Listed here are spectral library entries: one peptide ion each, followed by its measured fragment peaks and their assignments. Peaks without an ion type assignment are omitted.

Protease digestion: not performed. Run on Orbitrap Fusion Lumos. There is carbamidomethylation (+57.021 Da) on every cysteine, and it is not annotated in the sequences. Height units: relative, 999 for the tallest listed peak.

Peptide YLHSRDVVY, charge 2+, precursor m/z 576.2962
110.071 103 H immonium
136.076 217 Y immonium
182.081 150 y1
249.159 157 a2
277.154 25 b2
281.148 43 y2
414.213 65 b3
496.226 20 int. HSRD
651.346 29 y5
738.376 285 y6
772.372 413 b6
843.447 226 a7
857.423 92 y7-H2O
871.439 616 b7
875.434 999 y7
942.508 157 a8
970.508 375 b8
988.521 155 y8
Reliability: 0.99

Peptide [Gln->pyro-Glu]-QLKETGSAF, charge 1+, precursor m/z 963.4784
120.080 72 F immonium
197.128 58 a2
237.122 101 y2
240.133 94 int. KE-H2O
258.143 90 int. KE
317.144 62 int. TGSA
353.217 165 b3
416.212 73 int. KETG
454.264 298 a4
464.213 84 y5-H2O
464.248 751 b4-H2O
482.222 51 y5
482.259 999 b4
555.314 122 a5
565.296 260 b5-H2O
583.307 368 b5
611.265 56 y6
622.317 96 b6-H2O
640.326 148 b6
709.350 124 b7-H2O
727.361 111 b7
739.361 93 y7
770.399 190 a8
780.386 174 b8-H2O
798.396 138 b8
945.460 297 p-H2O
Reliability: 0.99

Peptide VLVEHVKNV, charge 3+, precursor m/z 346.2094
110.071 684 H immonium
118.086 143 y1
185.164 999 a2
213.159 207 b2
298.678 176 y5^2
348.165 145 int. VEH-H2O
360.223 333 y3
363.199 82 y6^2
365.228 92 int. HVK
366.175 894 int. VEH
451.267 78 b8-H2O^2
459.290 120 y4
465.244 108 int. VEHV
479.260 196 int. LVEH
578.330 183 b5
596.349 142 y5
725.392 238 y6
Reliability: 0.99